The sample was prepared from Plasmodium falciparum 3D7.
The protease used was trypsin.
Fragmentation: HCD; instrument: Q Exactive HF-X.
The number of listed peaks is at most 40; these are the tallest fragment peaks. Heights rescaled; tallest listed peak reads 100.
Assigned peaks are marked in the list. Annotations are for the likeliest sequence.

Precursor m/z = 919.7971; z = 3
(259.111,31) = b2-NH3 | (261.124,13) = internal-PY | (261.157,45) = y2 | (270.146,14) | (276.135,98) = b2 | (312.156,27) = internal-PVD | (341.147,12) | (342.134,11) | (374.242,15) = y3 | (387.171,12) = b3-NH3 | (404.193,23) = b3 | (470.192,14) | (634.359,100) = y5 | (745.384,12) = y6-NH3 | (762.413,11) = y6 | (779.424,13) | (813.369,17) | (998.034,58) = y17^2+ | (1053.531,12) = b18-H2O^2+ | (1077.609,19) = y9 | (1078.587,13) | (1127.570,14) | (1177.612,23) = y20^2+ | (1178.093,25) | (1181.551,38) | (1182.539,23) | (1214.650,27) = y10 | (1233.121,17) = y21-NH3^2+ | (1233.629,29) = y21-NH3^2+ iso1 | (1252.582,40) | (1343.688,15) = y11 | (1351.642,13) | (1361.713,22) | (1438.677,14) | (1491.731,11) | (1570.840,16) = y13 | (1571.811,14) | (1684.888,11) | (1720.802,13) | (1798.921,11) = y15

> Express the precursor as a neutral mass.
Subtract 1.00728 from the m/z and multiply the result by 3: 2756.369 Da.

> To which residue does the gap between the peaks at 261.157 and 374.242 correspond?
The separation is 113.085, consistent with leucine or isoleucine (L/I) at residue mass 113.084.

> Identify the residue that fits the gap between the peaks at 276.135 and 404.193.
A residue mass of 128.059, that of glutamine (Q), matches the observed gap of 128.058.

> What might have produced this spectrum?
FQQTEEPVDINLEHTTLQPYINK [very strong]